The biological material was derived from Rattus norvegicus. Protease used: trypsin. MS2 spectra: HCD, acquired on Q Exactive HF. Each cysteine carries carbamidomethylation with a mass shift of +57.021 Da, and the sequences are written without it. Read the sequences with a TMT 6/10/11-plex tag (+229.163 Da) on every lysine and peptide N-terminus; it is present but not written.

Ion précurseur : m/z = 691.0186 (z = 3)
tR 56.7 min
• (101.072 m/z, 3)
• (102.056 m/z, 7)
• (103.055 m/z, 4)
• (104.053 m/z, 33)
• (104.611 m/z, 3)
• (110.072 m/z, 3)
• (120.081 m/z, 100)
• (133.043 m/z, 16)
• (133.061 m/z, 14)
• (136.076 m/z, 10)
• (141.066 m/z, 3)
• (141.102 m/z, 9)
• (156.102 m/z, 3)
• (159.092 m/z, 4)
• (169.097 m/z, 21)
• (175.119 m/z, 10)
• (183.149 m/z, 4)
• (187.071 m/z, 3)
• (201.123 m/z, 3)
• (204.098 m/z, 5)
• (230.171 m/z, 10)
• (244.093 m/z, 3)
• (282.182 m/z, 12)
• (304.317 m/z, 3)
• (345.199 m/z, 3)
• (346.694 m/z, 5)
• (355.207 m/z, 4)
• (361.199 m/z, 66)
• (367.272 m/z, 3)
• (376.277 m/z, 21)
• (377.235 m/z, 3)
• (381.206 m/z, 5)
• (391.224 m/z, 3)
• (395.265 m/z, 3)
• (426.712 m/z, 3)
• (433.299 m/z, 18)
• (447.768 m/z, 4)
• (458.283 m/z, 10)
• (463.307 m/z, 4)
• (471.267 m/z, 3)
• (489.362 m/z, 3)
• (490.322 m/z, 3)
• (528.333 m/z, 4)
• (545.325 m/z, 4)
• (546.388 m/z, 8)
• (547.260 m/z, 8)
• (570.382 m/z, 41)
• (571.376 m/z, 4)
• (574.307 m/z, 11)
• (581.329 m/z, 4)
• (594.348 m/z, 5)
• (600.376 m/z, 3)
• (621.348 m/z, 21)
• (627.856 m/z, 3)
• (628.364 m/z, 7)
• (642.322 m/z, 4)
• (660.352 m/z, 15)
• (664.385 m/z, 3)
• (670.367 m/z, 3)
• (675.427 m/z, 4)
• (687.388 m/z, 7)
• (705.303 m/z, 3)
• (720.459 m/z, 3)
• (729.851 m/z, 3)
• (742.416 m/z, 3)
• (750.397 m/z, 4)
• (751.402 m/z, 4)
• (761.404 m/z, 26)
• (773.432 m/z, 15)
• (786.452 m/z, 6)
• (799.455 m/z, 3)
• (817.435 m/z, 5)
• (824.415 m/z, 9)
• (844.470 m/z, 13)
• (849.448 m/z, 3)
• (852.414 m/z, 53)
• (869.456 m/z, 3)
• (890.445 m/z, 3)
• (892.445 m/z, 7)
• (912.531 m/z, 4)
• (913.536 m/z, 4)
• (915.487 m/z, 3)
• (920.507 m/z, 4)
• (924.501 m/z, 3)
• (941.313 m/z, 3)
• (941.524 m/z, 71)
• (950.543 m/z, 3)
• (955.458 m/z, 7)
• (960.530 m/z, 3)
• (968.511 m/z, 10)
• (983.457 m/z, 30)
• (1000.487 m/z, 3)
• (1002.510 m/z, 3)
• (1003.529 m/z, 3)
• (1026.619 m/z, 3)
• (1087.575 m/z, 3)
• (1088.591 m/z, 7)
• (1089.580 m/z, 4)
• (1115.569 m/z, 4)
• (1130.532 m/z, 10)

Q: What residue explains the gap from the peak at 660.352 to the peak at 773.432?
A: Subtraction gives 113.080, which matches the residue mass of leucine or isoleucine (L/I) (113.084).

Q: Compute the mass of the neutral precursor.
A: 2070.034 Da, calculated as (m/z − 1.00728) × 3.

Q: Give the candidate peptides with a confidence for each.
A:
* DLYACMFPALIADWR	99%

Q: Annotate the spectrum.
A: {"y1 +R": 175.119, "y2 +W": 361.199, "y4 +AD": 547.260, "y5 +I": 660.352, "y6 +L": 773.432, "y7 +A": 844.470, "y8 +P": 941.524, "y8(2+)": 471.267, "y9 +F": 1088.591, "b1 +D": 345.199, "b2 +L": 458.283, "b3 +Y": 621.348, "b5 +AC": 852.414, "b6 +M": 983.457, "b7 +F": 1130.532, "y8-NH3": 924.501, "a5": 824.415, "a6": 955.458, "int PA-CO": 141.102, "int PA": 169.097, "int AD": 187.071, "int PAL": 282.182, "int PALI": 395.265, "int PALIAD": 581.329, "immonium M": 104.053, "immonium F": 120.081, "immonium C(cam)": 133.043, "immonium Y": 136.076, "immonium W": 159.092, "tag ion": 230.171}